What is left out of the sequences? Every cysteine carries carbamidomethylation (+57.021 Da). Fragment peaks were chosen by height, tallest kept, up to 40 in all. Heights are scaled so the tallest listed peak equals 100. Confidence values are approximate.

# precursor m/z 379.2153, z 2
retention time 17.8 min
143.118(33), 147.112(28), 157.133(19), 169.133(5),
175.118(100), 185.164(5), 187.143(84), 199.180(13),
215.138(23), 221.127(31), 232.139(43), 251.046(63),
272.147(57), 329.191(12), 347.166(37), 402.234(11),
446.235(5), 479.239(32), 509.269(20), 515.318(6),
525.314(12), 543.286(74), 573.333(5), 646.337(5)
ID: TLPVN[Deamidated]GR
Reliability: 0.50
Other candidates: TIPVDGR (prob. 0.45)
More than one peptide fits the precursor and some of the fragments.
Precursor neutral mass: 756.416 Da
Peak labels under the best match: [(175.118, "y1"), (187.143, "a2"), (215.138, "b2"), (232.139, "y2"), (272.147, "y5^2"), (347.166, "y3"), (446.235, "y4"), (543.286, "y5")]

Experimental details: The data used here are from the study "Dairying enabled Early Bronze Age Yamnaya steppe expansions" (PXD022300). Experimental condition: organism: Homo sapiens; material: dental calculus (ancient). The enzyme used for digestion was trypsin. Which instrument? Q Exactive HF.